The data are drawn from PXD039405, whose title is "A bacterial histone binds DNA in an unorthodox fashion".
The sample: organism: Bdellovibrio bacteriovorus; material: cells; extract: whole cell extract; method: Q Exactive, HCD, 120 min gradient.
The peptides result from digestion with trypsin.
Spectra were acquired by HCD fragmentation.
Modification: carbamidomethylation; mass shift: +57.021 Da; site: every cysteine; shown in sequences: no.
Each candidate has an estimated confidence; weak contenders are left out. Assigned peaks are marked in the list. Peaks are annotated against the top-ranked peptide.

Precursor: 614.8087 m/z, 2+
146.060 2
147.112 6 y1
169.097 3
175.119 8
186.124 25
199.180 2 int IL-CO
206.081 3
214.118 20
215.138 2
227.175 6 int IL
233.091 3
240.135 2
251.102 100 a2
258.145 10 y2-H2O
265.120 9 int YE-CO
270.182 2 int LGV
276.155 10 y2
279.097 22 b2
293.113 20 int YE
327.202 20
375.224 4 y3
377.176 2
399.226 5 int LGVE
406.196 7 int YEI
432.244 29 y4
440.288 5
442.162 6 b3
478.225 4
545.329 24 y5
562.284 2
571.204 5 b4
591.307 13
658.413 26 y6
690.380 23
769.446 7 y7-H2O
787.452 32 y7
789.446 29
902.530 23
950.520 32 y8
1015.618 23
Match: DYYEILGVEK
Estimated probability: 99%
Lower-ranked matches: none
Modifications: none
Elemental formula: C57H85N11O19
Error: +0.4 ppm
Matched intensity: 63%
Bonds covered: 8 of 9
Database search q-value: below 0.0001
Protein: Chaperone protein DnaJ (dnaJ, Q6MNG0)
Neutral mass: 1227.603 Da
Apparently also in the isolation window: NVLLVVITSDR [z=2] - 175.119 = y1, 214.118 = b2, 327.202 = b3, 377.176 = y3, 440.288 = b4, 478.225 = y4, 591.307 = y5, 690.380 = y6, 789.446 = y7, 902.530 = y8, 1015.618 = y9